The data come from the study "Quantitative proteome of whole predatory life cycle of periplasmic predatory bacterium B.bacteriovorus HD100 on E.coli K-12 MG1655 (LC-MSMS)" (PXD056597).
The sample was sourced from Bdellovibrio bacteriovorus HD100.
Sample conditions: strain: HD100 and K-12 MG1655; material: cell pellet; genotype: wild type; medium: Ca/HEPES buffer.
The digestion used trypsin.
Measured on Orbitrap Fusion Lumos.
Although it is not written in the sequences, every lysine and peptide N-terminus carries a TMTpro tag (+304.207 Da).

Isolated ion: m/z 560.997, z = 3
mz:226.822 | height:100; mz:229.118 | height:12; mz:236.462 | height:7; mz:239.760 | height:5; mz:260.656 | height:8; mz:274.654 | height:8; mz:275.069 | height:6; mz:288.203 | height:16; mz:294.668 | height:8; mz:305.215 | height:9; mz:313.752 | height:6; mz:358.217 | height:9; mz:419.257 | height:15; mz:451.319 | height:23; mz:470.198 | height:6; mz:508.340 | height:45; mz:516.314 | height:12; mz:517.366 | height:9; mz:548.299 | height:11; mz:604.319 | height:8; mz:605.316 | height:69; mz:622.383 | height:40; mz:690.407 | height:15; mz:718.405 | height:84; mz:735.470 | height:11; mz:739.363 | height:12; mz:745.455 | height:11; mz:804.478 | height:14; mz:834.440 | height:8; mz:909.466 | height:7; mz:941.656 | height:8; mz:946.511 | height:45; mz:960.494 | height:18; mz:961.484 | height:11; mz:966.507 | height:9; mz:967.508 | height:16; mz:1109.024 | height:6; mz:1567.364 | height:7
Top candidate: NEGLIDLNGK, probability 99%
Modifications: only the fixed ones
Cleavages seen: 8 of 9
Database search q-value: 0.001
Protein's organism: Bdellovibrio bacteriovorus
Measured neutral mass: 1679.969 Da
Ion assignments:
451.319 → y1+
508.340 → y2+
622.383 → y3+
735.470 → y4+
419.257 → b1+
548.299 → b2+
605.316 → b3+
718.405 → b4+
946.511 → b6+
690.407 → a4+
229.118 → int. ID
305.215 → cleaved tag